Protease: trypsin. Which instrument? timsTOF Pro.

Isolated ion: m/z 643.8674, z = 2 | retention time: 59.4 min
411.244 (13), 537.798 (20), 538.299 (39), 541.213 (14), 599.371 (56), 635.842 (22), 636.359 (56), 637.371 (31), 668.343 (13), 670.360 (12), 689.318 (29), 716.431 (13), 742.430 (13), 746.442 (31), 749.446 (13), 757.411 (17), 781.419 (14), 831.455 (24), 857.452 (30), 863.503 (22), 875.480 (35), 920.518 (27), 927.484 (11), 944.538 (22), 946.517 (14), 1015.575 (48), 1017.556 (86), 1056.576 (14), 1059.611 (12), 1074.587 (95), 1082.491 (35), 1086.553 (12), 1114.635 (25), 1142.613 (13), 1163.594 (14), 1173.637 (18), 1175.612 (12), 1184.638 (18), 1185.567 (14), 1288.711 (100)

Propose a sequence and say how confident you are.
IVGPGNIFVATAK
Match confidence: very strong, 99%

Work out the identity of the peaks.
1074.59 y11; 1017.56 y10; 636.36 y6; 538.30 b6; 920.52 y9; 863.50 y8; 537.80 y11(2+); 1173.64 y12; 781.42 b8-NH3; 1056.58 y11-H2O; 749.45 y7

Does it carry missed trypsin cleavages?
Zero.

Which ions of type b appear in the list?
b6.

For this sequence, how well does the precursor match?
We calculate m/z 643.8770, so the error is -14.9 ppm.